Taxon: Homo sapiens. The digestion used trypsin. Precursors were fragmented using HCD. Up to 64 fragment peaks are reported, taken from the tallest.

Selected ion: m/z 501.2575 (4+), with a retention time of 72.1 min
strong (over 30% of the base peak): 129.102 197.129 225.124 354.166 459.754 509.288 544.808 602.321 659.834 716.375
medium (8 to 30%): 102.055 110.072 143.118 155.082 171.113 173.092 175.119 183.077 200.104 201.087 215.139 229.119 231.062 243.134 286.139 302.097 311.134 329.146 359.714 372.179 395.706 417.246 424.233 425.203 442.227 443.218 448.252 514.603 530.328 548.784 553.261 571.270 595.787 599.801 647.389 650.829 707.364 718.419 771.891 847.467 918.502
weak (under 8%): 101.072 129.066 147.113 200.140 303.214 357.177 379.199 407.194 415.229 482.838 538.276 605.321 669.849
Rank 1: ELEAQLDDAVAEASKERK
ID confidence: 99%
Precursor mass error: -0.3 ppm
Cleavages seen: 14 of 17
Protein match: Serine/threonine-protein kinase MRCK beta (CDC42BPB, Q9Y5S2)
Organism: Homo sapiens
Order not fixed by the main ion series: E1-L2, S14-E16
Peaks accounted for:
m/z 659.834: y12 2+
m/z 459.754: y8 2+
m/z 602.321: y11 2+
m/z 509.288: y9 2+
m/z 544.808: y10 2+
m/z 129.102: y1-H2O
m/z 354.166: b3-H2O
m/z 716.375: y13 2+
m/z 225.124: b2-H2O
m/z 918.502: y8
m/z 201.087: internal EA
m/z 102.055: a1
m/z 425.203: b4-H2O
m/z 718.419: y6
m/z 847.467: y7
m/z 571.270: b5
m/z 215.139: a2
m/z 302.097: internal DDA
m/z 311.134: internal EAQ-H2O
m/z 650.829: y12-H2O 2+
m/z 647.389: y5
m/z 200.104: internal AQ
m/z 286.139: internal DAV
m/z 359.714: y6 2+
m/z 229.119: internal LD
m/z 424.233: y7 2+
m/z 553.261: b5-H2O
m/z 372.179: b3
m/z 231.062: internal DD
m/z 442.227: internal LEAQ
m/z 183.077: internal EA-H2O
m/z 243.134: b2
m/z 143.118: internal AV-CO
m/z 443.218: b4
m/z 707.364: y13-H2O 2+
m/z 171.113: internal AV
m/z 173.092: internal EA-CO
m/z 771.891: y14-NH3 2+
m/z 329.146: internal EAQ
m/z 415.229: y3-NH3
m/z 147.113: y1
m/z 101.072: imm(Q)
m/z 303.214: y2
m/z 357.177: internal QLD